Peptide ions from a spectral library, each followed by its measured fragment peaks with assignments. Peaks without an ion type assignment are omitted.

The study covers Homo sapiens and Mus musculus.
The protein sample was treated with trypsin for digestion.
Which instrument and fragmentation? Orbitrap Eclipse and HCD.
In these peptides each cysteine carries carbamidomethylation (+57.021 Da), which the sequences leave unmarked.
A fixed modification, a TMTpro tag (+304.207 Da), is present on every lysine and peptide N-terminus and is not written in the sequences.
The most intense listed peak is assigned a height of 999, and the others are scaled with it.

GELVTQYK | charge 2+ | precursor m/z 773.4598
136.076(28) = imm. Y
230.113(47) = int TQ
305.214(253) = tag ion
334.242(25) = a1
362.236(182) = b1
451.320(432) = y1
463.284(177) = a2
491.279(784) = b2
576.368(276) = a3
604.363(999) = b3
614.383(422) = y2
675.436(199) = a4
703.431(704) = b4
724.431(51) = y3-H2O
725.416(97) = y3-NH3
742.442(180) = y3
776.485(33) = a5
786.468(121) = b5-H2O
804.479(296) = b5
843.489(492) = y4
904.540(95) = a6
914.526(156) = b6-H2O
932.537(272) = b6
942.557(124) = y5
1055.641(83) = y6
1067.606(58) = a7
1095.600(127) = b7
1184.684(28) = y7
Probability correct: 99%